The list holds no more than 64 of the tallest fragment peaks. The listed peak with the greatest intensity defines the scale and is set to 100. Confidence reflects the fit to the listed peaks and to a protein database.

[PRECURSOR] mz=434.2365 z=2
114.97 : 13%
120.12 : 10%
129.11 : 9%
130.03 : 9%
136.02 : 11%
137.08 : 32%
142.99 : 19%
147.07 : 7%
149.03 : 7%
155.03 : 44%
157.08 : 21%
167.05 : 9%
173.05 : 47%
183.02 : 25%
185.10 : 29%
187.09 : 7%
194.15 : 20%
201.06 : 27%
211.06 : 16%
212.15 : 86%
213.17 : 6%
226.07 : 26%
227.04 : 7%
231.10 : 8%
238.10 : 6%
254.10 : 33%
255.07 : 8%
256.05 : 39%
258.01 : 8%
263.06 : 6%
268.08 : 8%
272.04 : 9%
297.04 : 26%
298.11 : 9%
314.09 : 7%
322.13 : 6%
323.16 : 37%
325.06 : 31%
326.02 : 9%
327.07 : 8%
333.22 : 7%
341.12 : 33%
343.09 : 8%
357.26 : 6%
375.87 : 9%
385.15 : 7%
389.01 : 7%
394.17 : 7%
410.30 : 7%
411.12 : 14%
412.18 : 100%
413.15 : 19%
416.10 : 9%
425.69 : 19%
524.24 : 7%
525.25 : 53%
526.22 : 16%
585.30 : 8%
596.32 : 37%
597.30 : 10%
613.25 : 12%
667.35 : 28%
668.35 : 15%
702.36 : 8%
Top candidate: EAAAIAEGK[Label:13C(6)15N(2)], firm
Calculated mass: 866.4589 Da | Precursor mass error: -0.5 ppm | Cleavages seen: 7 of 8 | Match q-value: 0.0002 | Taxon: Saccharomyces cerevisiae | Residues the ladder does not order: E1-A2
Assignments: y1-H2O 137.08, y1 155.03, a2 173.05, b2-H2O 183.02, y2-H2O 194.15, b2 201.06, y2 212.15, b3-H2O 254.10, y5^2 263.06, b3 272.04, y3-H2O 323.16, y3 341.12, b4 343.09, y4-H2O 394.17, y4 412.18, y4 M+1 413.15, y5 525.25, y5 M+1 526.22, y6 596.32, y6 M+1 597.30, y7 667.35, y7 M+1 668.35

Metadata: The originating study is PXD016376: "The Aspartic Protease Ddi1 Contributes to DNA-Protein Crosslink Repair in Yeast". Sample organism: Saccharomyces cerevisiae. The study asks whether the conserved aspartic protease Ddi1 helps repair DNA-protein crosslinks in budding yeast. Chromatin from yeast lacking WSS1 and DDI1, complemented with either wild-type DDI1 or the protease-dead ddi1-D220A and treated with hydroxyurea, was compared by SILAC proteomics. Recorded for this sample: material: chromatin fraction. The protein sample was treated with trypsin for digestion. Tandem mass spectra were obtained on Orbitrap Fusion by means of HCD fragmentation. Fragment masses are of low resolution, good to about 0.5 m/z.